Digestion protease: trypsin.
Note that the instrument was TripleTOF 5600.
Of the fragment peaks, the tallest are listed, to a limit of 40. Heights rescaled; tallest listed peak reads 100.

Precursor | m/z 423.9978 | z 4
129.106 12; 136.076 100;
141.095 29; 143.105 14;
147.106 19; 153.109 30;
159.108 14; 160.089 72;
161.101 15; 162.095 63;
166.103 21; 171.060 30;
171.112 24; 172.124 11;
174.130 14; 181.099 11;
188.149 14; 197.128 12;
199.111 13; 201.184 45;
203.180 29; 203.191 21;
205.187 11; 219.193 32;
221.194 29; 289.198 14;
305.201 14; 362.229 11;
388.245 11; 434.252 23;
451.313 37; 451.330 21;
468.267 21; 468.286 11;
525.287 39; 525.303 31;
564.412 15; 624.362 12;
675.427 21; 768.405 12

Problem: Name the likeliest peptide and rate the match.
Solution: [iTRAQ8plex]-YGVSGYPTLK[iTRAQ8plex]
Assignment confidence: 0.99
Also possible: none

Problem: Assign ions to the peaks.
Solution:
imm(Y) 136.08
y(1) 451.31
b(1) 468.27
b(2) 525.30
y(2) 564.41
b(3) 624.36
b(5) 768.41